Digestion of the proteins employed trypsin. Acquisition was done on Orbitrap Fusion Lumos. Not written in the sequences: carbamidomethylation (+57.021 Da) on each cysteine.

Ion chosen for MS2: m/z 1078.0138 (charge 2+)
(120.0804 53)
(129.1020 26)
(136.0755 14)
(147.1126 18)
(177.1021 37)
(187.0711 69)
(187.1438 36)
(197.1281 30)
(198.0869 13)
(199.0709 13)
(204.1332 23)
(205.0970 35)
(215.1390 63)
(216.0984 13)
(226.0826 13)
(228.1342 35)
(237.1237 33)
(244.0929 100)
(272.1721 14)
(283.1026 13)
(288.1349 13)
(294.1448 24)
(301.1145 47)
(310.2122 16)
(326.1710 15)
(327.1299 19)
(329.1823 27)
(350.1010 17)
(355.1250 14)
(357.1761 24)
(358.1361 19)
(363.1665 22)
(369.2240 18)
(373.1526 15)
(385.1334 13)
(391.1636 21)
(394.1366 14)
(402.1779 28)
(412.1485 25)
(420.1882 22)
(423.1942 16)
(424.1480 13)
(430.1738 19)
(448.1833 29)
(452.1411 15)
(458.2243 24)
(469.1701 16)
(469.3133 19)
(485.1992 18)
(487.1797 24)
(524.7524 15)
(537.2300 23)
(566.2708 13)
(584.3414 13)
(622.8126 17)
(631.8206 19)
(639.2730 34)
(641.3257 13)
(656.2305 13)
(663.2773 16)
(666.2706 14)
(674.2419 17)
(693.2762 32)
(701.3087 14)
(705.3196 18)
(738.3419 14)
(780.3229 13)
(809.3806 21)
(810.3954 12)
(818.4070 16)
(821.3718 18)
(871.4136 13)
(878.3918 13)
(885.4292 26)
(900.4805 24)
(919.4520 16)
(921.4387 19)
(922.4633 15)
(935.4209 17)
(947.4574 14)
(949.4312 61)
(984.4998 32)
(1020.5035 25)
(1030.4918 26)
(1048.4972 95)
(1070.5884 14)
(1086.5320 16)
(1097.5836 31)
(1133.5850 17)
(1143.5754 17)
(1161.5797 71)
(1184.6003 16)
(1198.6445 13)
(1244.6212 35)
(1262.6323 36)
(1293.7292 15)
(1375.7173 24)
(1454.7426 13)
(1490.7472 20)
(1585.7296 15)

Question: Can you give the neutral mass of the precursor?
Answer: The neutral mass is 2154.013 Da, from (m/z − 1.00728) × 2.

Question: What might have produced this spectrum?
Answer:
- ITESM(+15.99)DKGAVITLNEGGEGFA (0.99)

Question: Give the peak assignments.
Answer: 120.0804 imm(F) | 187.1438 a2 | 197.1281 b2-18 | 215.1390 b2 | 226.0826 int. EGG-18 | 228.1342 int. GAV | 237.1237 y2 | 244.0929 int. EGG | 283.1026 int. NEG-18 | 294.1448 y3 | 301.1145 int. NEG | 326.1710 b3-18 | 329.1823 int. TLN | 350.1010 int. SM(+15.99)D | 357.1761 int. LNE | 358.1361 int. NEGG | 391.1636 int. M(+15.99)DK | 448.1833 int. M(+15.99)DKG | 458.2243 int. TLNE | 524.7524 b10^2 | 537.2300 y6 | 622.8126 b12-18^2 | 631.8206 b12^2 | 666.2706 y7 | 693.2762 b6 | 780.3229 y8 | 821.3718 b7 | 878.3918 b8 | 885.4292 b9-64 | 921.4387 a9 | 949.4312 b9 | 984.4998 b10-64 | 1020.5035 a10 | 1030.4918 b10-18 | 1048.4972 b10 | 1097.5836 b11-64 | 1133.5850 a11 | 1143.5754 b11-18 | 1161.5797 b11 | 1244.6212 b12-18 | 1262.6323 b12 | 1375.7173 b13

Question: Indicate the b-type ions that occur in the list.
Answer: b2, b6, b7, b8, b9, b10, b11, b12 and b13.

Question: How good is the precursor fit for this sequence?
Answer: Calculation gives m/z 1078.0148, hence an error of -0.9 ppm.

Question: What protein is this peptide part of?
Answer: Small ribosomal subunit protein bS1 (hbp, Q8VUE2), residues 479 to 499 (shared; other genes: 3).

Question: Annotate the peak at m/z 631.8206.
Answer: mz=631.8206; ion=b12^2; description=the first 12 residues (ITESMDKGAVIT), charge 2+